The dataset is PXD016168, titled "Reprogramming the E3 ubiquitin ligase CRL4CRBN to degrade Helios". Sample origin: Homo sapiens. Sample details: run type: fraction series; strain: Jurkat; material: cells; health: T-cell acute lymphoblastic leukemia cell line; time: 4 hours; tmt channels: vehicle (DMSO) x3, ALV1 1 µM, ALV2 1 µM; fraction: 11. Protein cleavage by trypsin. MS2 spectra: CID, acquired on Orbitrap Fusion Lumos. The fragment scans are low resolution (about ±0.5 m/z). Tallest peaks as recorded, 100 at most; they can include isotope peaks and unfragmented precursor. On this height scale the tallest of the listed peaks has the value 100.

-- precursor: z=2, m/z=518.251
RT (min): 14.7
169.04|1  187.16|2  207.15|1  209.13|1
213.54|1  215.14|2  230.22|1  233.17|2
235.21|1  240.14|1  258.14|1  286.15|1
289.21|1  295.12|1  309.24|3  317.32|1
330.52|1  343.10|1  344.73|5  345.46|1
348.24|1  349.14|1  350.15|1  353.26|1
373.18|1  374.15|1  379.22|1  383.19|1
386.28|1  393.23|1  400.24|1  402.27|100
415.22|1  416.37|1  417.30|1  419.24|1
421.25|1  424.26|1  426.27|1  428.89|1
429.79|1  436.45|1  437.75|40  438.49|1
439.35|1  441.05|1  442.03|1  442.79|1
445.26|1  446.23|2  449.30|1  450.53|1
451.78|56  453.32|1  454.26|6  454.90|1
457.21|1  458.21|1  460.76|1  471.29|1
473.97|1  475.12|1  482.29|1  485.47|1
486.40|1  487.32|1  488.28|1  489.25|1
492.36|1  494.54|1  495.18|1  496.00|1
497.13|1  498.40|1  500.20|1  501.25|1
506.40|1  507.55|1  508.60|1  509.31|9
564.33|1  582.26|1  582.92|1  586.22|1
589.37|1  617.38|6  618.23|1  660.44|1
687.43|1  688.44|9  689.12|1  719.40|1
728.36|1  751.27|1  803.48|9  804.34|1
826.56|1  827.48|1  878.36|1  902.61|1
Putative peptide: [TMT6plex]-SHYADVD
Conf.: very strong
Theoretical neutral mass: 1034.4872 Da
Matched intensity: 74%
Backbone bonds with an ion: 5 of 6
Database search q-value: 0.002
Protein's organism: Homo sapiens
Precursor neutral mass: 1034.487 Da
Residues the ladder does not order: S1-H2
Peak identities: 233.17 (y2), 454.26 (b2), 617.38 (b3), 688.44 (b4), 344.73 (b4++), 803.48 (b5), 402.27 (b5++), 451.78 (b6++), 509.31 (precursor-H2O++), 618.23 (b3 13C), 804.34 (b5 13C)